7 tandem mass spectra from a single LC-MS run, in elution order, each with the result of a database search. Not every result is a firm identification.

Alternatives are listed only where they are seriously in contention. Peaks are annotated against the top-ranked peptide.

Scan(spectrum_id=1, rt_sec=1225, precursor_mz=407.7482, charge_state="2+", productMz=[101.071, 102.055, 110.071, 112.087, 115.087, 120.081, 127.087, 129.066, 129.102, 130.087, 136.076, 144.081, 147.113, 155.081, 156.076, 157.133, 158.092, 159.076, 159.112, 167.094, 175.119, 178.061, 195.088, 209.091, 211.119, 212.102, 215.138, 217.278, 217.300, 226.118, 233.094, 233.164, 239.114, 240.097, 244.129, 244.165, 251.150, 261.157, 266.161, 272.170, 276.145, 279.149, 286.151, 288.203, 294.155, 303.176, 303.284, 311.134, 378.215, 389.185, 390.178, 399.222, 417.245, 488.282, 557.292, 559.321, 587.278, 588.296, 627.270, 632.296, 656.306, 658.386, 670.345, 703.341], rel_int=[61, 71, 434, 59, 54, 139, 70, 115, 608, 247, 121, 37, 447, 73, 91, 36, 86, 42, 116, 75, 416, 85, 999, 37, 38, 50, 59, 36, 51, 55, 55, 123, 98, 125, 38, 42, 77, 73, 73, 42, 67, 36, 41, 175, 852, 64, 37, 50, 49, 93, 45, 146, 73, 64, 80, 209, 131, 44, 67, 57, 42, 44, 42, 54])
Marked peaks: no assignments
Top candidate: not identified
Measured neutral mass: 813.482 Da

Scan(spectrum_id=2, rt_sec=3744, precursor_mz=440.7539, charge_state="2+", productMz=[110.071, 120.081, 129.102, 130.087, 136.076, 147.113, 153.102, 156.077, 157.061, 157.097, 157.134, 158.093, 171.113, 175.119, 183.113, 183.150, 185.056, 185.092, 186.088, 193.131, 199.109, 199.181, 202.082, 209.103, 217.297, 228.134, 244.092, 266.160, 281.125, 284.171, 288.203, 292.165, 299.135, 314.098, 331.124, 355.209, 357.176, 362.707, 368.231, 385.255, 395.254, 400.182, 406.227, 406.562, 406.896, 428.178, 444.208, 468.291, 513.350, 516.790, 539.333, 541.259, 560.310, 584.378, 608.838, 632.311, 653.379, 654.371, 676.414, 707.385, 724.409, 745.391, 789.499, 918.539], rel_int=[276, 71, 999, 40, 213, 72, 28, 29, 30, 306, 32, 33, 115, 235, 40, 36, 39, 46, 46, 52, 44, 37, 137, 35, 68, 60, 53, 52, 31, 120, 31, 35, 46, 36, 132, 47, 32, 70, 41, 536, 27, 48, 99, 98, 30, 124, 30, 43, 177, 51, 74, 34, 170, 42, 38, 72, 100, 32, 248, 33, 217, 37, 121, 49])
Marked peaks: no assignments
Top candidate: unassigned
Measured neutral mass: 879.493 Da
Some peaks fit a peptide that may have been co-isolated: TPSNELYKPLR (3+), giving 175.119 -> y1+, 199.109 -> b2+, 288.203 -> y2+, 385.255 -> y3+, 400.182 -> b4+, 513.350 -> y4+, 676.414 -> y5+, 789.499 -> y6+, 918.539 -> y7+

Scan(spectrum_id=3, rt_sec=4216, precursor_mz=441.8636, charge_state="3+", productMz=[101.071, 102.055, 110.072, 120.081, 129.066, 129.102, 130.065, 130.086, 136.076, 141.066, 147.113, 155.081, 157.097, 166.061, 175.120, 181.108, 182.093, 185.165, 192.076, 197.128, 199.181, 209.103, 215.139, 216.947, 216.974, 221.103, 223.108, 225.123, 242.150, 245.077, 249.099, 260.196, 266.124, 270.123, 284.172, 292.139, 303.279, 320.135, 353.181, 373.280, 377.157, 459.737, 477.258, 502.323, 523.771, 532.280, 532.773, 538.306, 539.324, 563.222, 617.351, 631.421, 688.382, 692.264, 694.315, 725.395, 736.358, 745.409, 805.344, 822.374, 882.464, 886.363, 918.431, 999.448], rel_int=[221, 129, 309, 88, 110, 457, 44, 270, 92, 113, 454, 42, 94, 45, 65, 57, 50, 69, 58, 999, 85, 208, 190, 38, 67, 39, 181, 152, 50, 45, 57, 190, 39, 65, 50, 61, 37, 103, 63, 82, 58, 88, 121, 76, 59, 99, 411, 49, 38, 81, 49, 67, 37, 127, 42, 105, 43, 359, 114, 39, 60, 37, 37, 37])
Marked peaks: no assignments
Top candidate: not identified
Measured neutral mass: 1322.569 Da
Some peaks fit a peptide that may have been co-isolated: ELQAHGADELLK (3+), giving 147.113 -> y1+, 260.196 -> y2+, 373.280 -> y3+, 502.323 -> y4+, 617.351 -> y5+, 745.409 -> y7+, 822.374 -> b8+, 882.464 -> y8+

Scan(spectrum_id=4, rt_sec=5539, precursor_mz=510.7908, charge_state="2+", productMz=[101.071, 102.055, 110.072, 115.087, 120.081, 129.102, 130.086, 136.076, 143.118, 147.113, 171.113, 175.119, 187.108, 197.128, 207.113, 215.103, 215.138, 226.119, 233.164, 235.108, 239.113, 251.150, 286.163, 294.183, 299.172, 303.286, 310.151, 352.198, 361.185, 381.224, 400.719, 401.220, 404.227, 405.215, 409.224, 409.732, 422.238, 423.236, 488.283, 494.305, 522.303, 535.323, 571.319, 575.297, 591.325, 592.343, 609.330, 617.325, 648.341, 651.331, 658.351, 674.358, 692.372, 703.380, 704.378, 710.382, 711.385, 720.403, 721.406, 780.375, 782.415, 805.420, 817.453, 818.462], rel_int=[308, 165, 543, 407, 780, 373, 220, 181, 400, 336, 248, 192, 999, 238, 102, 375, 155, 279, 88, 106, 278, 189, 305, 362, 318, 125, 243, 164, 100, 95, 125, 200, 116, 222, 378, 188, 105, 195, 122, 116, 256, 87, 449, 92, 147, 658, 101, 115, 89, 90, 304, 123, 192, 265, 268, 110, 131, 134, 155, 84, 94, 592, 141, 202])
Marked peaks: no assignments
Top candidate: no confident match
Measured neutral mass: 1019.567 Da
Some peaks fit a peptide that may have been co-isolated: VATHLSTPQGLQFK (3+), giving 147.113 -> y1+, 171.113 -> b2+, 294.183 -> y2+, 422.238 -> y3+, 522.303 -> b5+, 535.323 -> y4+, 592.343 -> y5+, 710.382 -> b7+, 720.403 -> y6+, 817.453 -> y7+

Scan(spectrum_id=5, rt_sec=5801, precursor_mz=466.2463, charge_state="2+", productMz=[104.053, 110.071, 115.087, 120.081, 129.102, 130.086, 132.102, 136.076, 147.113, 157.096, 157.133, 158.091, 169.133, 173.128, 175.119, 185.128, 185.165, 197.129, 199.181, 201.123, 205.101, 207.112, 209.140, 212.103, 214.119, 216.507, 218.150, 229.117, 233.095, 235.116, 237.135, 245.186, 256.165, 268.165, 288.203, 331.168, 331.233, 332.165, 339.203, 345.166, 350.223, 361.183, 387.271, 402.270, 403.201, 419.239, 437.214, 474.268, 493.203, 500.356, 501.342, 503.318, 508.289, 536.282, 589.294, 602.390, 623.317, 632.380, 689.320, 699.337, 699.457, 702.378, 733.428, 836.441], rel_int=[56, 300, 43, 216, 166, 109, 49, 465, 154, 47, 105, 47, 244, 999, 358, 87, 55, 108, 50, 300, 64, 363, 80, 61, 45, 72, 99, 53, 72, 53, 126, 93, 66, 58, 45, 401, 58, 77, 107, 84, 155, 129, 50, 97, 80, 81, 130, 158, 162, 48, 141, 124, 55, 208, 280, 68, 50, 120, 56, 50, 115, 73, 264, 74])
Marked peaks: no assignments
Top candidate: none found
Measured neutral mass: 930.478 Da

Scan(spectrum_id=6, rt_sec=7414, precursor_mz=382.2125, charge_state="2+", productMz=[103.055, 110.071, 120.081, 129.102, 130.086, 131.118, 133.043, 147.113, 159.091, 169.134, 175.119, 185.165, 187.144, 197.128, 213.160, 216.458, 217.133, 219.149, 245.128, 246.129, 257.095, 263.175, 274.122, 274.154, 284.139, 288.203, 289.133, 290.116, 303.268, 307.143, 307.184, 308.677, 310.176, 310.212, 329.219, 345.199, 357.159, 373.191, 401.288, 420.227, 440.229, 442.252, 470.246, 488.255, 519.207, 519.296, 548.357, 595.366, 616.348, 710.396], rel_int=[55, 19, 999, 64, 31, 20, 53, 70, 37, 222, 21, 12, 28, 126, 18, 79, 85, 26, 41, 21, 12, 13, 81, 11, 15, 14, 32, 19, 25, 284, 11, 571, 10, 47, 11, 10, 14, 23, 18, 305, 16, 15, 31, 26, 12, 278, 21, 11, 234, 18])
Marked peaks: no assignments
Top candidate: unknown
Measured neutral mass: 762.410 Da

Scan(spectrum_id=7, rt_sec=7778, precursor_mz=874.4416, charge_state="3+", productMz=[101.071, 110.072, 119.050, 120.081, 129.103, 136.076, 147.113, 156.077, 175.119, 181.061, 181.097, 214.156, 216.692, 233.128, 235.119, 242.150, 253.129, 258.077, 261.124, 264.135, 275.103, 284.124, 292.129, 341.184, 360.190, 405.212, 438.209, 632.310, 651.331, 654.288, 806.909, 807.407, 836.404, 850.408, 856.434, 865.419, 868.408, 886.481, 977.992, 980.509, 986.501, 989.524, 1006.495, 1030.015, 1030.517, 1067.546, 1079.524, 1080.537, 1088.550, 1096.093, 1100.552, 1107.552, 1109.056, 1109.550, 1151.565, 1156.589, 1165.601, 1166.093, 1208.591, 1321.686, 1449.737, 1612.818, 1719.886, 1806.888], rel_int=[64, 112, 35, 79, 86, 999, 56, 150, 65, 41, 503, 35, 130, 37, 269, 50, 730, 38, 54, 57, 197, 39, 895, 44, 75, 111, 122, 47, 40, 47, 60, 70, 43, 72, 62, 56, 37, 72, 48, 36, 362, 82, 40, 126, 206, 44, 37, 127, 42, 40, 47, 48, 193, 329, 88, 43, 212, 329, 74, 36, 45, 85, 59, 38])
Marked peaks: no assignments
Top candidate: none found
Measured neutral mass: 2620.303 Da

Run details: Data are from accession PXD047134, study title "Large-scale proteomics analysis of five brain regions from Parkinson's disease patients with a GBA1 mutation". Organism: Homo sapiens. Digestion: trypsin. The spectra come from Q Exactive HF, and fragmentation was by HCD.